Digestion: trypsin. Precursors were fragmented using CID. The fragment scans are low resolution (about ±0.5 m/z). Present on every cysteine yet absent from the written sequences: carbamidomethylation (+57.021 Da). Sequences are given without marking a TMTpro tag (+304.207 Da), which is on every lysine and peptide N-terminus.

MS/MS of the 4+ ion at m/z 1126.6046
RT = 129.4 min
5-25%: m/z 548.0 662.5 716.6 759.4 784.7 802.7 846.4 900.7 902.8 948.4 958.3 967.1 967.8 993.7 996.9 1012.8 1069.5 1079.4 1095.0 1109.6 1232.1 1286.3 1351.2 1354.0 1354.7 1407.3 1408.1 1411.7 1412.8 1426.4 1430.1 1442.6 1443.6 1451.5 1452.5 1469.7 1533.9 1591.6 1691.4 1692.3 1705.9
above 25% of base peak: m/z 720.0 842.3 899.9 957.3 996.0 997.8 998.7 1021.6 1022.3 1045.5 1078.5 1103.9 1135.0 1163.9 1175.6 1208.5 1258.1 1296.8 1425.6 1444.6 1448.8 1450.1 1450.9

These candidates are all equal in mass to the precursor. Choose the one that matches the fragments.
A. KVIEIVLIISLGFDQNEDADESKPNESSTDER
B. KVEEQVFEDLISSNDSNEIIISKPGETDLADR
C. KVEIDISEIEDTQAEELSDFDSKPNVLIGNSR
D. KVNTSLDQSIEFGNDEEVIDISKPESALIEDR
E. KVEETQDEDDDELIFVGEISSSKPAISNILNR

KVEETQDEDDDELIFVGEISSSKPAISNILNR (E). Matched b and y ions stand at 9 for A, 7 for B, 5 for C, 3 for D and 35 for E.

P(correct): 0.99
Matched peaks:
- y6, 716.6
- y9, 997.8
- y10, 1430.1
- y12^2, 802.7
- y15^2, 967.1
- y16^2, 996.0
- y17^2, 1045.5
- y19^2, 1175.6
- y20^2, 1232.1
- y22^2, 1354.0
- y27^3, 1103.9
- b4^2, 548.0
- b6^2, 662.5
- b7^2, 720.0
- b8^2, 784.7
- b9^2, 842.3
- b11^2, 957.3
- b12^2, 1021.6
- b13^2, 1078.5
- b14^2, 1135.0
- b15^2, 1208.5
- b16^2, 1258.1
- b17^2, 1286.3
- b19^2, 1407.3
- y23^2 or y10-H2O, 1411.7
- y9 isotope, 998.7